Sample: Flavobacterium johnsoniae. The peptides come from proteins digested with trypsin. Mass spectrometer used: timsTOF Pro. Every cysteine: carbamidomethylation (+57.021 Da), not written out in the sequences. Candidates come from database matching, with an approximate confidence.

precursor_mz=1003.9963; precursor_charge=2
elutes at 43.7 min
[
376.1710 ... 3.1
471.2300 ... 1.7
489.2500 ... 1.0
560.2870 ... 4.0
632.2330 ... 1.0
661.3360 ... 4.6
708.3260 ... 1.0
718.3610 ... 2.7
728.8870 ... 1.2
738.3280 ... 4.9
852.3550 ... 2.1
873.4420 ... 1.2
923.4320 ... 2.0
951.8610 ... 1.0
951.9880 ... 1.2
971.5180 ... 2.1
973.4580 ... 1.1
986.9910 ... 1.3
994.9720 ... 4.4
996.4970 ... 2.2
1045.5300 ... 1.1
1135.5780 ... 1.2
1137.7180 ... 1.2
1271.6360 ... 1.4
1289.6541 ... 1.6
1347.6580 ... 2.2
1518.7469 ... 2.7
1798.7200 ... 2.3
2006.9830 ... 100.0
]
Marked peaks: y6+ 738.3280 | y10+ 1135.5780 | y12+ +PG 1289.6541 | y15+ +ATG 1518.7469 | b3+ +PFM 376.1710 | b4+ +I 489.2500 | b5+ +A 560.2870 | b6+ +T 661.3360 | b7+ +G 718.3610 | b10+ +PGV 971.5180 | y12-H2O+ 1271.6360 | precursor+ 2006.9830
Rank 1: PFMIATGPGVIANPSDEYK (confidence 90%)
Modifications: none
Calculated monoisotopic mass: 2005.9819 Da
Mass error: -1.9 ppm
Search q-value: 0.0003
Precursor neutral mass: 2005.978 Da
Residues the ladder does not order: P1-M3, P8-G9, I11-N13, P14-K19